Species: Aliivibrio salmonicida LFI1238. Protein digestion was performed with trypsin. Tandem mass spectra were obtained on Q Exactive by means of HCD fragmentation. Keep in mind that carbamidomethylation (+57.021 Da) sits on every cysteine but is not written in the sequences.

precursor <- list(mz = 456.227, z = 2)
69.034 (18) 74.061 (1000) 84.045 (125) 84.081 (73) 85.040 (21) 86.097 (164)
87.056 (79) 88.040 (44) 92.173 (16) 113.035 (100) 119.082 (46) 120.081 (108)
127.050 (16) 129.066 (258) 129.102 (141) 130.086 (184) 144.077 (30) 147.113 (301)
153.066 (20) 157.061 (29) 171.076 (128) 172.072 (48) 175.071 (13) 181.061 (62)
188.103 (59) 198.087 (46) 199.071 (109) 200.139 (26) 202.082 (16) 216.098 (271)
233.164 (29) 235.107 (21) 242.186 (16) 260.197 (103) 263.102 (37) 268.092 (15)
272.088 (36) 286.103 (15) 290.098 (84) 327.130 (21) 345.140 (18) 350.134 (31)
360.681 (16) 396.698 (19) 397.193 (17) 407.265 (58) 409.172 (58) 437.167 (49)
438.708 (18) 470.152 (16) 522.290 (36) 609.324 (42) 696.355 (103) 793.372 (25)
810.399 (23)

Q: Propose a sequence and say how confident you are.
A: TNSSDFIK
Conf.: 0.99
Not ruled out: none

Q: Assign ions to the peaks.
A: 74.061 = a1, 84.081 = K-NH3 immonium, 86.097 = L/I immonium, 87.056 = N immonium, 88.040 = D immonium, 120.081 = F immonium, 129.102 = y1-H2O, 130.086 = y1-NH3, 147.113 = y1, 157.061 = SS-H2O internal, 175.071 = SS internal, 188.103 = a2, 198.087 = b2-H2O, 199.071 = b2-NH3, 202.082 = NS internal, 216.098 = b2, 235.107 = DF-CO internal, 242.186 = y2-H2O, 260.197 = y2, 263.102 = DF internal, 272.088 = SSD-H2O internal, 286.103 = b3-NH3, 290.098 = SSD internal, 350.134 = SDF internal, 396.698 = y7-H2O^2, 397.193 = y7-NH3^2, 407.265 = y3, 437.167 = SSDF internal, 522.290 = y4, 609.324 = y5, 696.355 = y6, 793.372 = y7-NH3, 810.399 = y7